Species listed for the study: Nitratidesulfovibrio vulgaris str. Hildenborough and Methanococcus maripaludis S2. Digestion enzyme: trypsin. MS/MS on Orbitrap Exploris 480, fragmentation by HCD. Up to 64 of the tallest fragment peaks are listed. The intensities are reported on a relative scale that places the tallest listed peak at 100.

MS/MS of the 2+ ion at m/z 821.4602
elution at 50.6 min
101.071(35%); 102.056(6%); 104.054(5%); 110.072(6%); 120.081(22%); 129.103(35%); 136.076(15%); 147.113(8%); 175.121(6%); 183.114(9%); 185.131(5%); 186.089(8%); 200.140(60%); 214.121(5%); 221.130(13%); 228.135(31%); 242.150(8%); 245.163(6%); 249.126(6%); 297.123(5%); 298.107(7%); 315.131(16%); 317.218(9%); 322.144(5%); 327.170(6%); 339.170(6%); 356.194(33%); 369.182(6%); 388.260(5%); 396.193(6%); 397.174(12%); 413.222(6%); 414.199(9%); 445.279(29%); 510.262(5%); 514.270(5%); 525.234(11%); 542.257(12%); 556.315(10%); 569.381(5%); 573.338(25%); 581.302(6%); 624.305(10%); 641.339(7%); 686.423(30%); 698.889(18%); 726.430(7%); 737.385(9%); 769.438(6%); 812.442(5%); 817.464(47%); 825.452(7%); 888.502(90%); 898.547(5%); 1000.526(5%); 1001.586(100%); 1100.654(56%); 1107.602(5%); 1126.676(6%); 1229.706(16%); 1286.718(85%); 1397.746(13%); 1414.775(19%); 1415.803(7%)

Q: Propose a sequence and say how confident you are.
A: NLQGEVLAMIQGAGLK, confident, 99%

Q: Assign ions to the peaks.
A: 1001.586 -> y10 | 888.502 -> y9 | 1286.718 -> y13 | 200.140 -> a2 | 1100.654 -> y11 | 817.464 -> y8 | 101.071 -> imm Q | 129.103 -> y1-H2O | 356.194 -> b3 | 228.135 -> b2 | 686.423 -> y7 | 445.279 -> y5 | 573.338 -> y6 | 1414.775 -> y14 | 698.889 -> y14-H2O(2+) | 1229.706 -> y12 | 315.131 -> int(QGE) | 1397.746 -> y14-NH3 | 542.257 -> b5 | 525.234 -> b5-NH3 | 624.305 -> b6-NH3 | 556.315 -> y6-NH3 | 414.199 -> int(QGEV) | 317.218 -> y3 | 737.385 -> b7-NH3 | 147.113 -> y1 | 242.150 -> int(LQ) | 186.089 -> int(QG) | 825.452 -> b8 | 339.170 -> b3-NH3 | 396.193 -> b4-NH3 | 102.056 -> imm E | 388.260 -> y4 | 185.131 -> int(LA) | 297.123 -> int(QGE-H2O) | 104.054 -> imm M

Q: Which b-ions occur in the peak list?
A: b2, b3, b5 and b8.